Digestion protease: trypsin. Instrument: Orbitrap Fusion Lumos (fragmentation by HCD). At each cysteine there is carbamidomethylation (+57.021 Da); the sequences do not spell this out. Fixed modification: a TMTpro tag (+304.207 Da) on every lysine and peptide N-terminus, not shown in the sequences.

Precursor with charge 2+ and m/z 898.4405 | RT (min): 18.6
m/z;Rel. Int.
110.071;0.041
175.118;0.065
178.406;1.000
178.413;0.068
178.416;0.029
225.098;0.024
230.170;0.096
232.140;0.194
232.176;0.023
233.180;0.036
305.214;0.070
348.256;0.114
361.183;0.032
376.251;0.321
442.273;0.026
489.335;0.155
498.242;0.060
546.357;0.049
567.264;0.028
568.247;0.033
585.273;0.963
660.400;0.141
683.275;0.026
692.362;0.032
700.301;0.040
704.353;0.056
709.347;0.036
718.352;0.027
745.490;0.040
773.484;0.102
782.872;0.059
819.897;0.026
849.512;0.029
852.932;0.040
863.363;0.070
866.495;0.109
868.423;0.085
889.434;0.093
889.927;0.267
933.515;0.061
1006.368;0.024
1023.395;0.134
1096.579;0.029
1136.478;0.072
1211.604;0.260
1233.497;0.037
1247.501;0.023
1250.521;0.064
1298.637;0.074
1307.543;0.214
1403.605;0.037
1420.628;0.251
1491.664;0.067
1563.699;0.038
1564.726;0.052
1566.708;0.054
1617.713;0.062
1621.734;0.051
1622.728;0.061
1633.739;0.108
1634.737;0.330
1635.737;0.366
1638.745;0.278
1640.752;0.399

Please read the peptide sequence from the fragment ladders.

From precursor m/z 898.4405 and charge 2+, the neutral mass comes to 1794.866 Da.

Reading from the C-terminal end, the y series starts at water plus a proton (19.018):
y1 175.118: +156.100 = R
y2 232.140: +57.022 = G
y3 361.183: +129.043 = E
y4 498.242: +137.059 = H
y5 585.273: +87.031 = S
y6 700.301: +115.028 = D
y7 863.363: +163.062 = Y
y8 1023.395: +160.032 = C(+57.02)
y9 1136.478: +113.083 = L/I
y10 1250.521: +114.043 = N
y11 1307.543: +57.022 = G
y12 1420.628: +113.085 = L/I
Delta mass, final y ion to intact peptide (MH+): 375.25 = A with the terminal +304.21

b ladder, starting at 1.007 for a proton, read from the N-terminus:
b1 376.251: +375.244 = A with the terminal +304.21
b2 489.335: +113.084 = L/I
b3 546.357: +57.022 = G
b4 660.400: +114.043 = N
b5 773.484: +113.084 = L/I
b6 933.515: +160.031 = C(+57.02)
b7 1096.579: +163.064 = Y
b8 1211.604: +115.025 = D
b9 1298.637: +87.033 = S
b11 1564.726: +266.089 = perhaps E + H (order unknown)
From the last b ion to the whole peptide (MH+, less water): 213.14 = perhaps G + R (order unknown)

ALGNICYDSHEGR matches; calculated mass 1794.864 Da. Note that the steps do not separate L from I.

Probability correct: 0.99
Matched peaks: y(5) = 585.273, b(1) = 376.251, p-NH3 2+ = 889.927, b(8) = 1211.604, y(12) = 1420.628, y(11) = 1307.543, y(2) = 232.140, b(2) = 489.335, b(4) = 660.400, y(8) = 1023.395, a(1) = 348.256, b(5) = 773.484, p-H2O 2+ = 889.434, b(9) = 1298.637, y(9) = 1136.478, whole tag = 305.214, y(7) = 863.363, y(1) = 175.118, y(10) = 1250.521, b(6) = 933.515, y(4) = 498.242, b(11) 2+ = 782.872, b(11) = 1564.726, b(3) = 546.357, imm(H) = 110.071, a(5) = 745.490, y(6) = 700.301, y(10)-NH3 = 1233.497, y(12)-NH3 = 1403.605, b(10)-H2O 2+ = 709.347, y(5)-NH3 = 568.247, y(3) = 361.183, b(7) = 1096.579, y(5)-H2O = 567.264, b(10) 2+ = 718.352, y(6)-NH3 = 683.275, y(8)-NH3 = 1006.368, SH internal = 225.098